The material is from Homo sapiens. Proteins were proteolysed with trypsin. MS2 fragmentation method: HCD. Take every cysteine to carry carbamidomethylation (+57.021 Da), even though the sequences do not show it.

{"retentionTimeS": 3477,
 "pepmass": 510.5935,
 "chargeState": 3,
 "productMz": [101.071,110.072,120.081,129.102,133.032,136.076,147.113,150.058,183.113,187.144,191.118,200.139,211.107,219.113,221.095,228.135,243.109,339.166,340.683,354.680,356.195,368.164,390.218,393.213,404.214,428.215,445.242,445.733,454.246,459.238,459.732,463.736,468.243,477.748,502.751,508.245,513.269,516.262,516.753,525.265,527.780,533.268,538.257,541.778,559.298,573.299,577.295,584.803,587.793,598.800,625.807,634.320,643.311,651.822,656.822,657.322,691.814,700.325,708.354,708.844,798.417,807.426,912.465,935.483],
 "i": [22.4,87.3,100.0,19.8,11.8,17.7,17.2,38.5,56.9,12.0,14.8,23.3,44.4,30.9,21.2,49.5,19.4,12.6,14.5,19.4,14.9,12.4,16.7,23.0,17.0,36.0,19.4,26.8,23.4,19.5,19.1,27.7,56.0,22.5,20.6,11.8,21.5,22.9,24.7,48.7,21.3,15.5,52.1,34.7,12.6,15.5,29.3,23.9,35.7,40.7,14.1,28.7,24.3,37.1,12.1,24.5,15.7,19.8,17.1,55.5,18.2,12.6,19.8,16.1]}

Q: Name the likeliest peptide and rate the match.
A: LNQVARQQSHFAM
Conf.: 99%

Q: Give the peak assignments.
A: 150.06 (y1 +M) | 221.10 (y2 +A) | 368.16 (y3 +F) | 538.26 (y9^2+) | 587.79 (y10^2+ +V) | 651.82 (y11^2+ +Q) | 708.84 (y12^2+ +N) | 228.14 (b2 +LN) | 356.20 (b3 +Q) | 643.31 (y11-NH3^2+) | 700.33 (y12-NH3^2+) | 211.11 (b2-NH3) | 339.17 (b3-NH3) | 573.30 (b10-NH3^2+) | 200.14 (a2) | 101.07 (imm Q) | 110.07 (imm H) | 120.08 (imm F)

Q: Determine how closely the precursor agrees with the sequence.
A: Calculated m/z 510.5929 implies an error of +1.2 ppm.

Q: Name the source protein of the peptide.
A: Poly(rC)-binding protein 1 (PCBP1, Q15365), residues 238 to 250.

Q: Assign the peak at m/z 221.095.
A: The identity of the m/z 221.095 peak is y2: the last 2 residues (AM), charge 1+.